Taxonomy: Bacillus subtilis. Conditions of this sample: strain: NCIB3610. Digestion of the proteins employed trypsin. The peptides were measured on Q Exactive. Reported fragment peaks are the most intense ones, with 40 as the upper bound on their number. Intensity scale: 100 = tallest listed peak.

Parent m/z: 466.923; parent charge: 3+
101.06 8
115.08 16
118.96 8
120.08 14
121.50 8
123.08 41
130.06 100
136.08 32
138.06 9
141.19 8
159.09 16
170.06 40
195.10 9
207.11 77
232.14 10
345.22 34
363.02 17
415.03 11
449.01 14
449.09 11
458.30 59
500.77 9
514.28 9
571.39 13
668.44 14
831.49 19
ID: SFWFYPIILGR
Est. probability: 99%
Modifications: none | Chemical formula: C72H99N15O14 | Intensity explained: 48% | Cleavages seen: 6 of 10 | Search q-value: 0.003 | Measured neutral mass: 1397.747 Da | Order taken from the database: S1-F4, G10-R11
Assignments:
101.06 8 n/a
115.08 16 n/a
118.96 8 n/a
120.08 14 imm. F
121.50 8 n/a
123.08 41 n/a
130.06 100 n/a
136.08 32 imm. Y
138.06 9 n/a
141.19 8 n/a
159.09 16 imm. W
170.06 40 n/a
195.10 9 n/a
207.11 77 a2
232.14 10 y2
345.22 34 y3
363.02 17 n/a
415.03 11 n/a
449.01 14 n/a
449.09 11 n/a
458.30 59 y4
500.77 9 n/a
514.28 9 n/a
571.39 13 y5
668.44 14 y6
831.49 19 y7